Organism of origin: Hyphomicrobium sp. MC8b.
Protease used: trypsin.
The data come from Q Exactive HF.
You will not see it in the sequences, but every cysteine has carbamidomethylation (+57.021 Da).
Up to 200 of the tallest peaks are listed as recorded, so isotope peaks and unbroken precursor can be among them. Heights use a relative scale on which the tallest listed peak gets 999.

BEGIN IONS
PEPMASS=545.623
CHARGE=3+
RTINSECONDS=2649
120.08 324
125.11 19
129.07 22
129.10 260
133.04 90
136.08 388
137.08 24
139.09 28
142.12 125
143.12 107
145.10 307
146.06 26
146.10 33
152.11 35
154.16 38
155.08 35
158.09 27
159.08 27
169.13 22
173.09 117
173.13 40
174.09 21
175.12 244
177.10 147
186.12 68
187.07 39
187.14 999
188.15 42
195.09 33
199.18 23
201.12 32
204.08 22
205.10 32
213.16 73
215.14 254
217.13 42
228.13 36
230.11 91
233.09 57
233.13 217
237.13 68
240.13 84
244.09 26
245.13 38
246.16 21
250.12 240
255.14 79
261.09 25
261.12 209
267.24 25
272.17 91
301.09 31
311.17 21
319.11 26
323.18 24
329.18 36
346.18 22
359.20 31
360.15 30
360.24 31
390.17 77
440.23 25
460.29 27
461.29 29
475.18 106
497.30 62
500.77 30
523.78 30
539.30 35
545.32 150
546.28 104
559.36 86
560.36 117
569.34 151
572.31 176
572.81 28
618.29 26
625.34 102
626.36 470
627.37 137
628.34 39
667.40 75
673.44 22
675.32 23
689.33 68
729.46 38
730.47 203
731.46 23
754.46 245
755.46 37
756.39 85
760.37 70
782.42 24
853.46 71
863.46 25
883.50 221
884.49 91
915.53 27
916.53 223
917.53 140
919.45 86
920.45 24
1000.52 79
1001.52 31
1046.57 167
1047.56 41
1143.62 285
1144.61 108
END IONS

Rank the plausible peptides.
TLNYPYEKGPLSPR
Confidence in the match: 99%

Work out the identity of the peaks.
136.08 [Y immonium] | 137.08 [Y immonium isotope] | 155.08 [internal-GP] | 158.09 [y1-17] | 173.13 [internal-LS-28] | 175.12 [y1] | 186.12 [internal-KG] | 187.14 [a2] | 188.15 [a2 isotope] | 201.12 [internal-LS] | 215.14 [b2] | 228.13 [y4-17^2] | 233.13 [internal-YP-28] | 255.14 [y2-17] | 261.12 [internal-YP] | 272.17 [y2] | 311.17 [b3-18] | 329.18 [b3] | 359.20 [y3] | 390.17 [internal-PYE] | 523.78 [y9^2] | 569.34 [y5] | 572.31 [y10^2] | 626.36 [y6] | 627.37 [y6 isotope] | 754.46 [y7] | 755.46 [y7 isotope] | 883.50 [y8] | 884.49 [y8 isotope] | 1046.57 [y9] | 1143.62 [y10]

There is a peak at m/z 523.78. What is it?
m/z 523.78 is assigned as y9^2, that is, the last 9 residues (YEKGPLSPR), charge 2+.

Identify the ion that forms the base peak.
The annotation at m/z 187.14 is a2, which stands for the first 2 residues (TL), charge 1+, minus CO.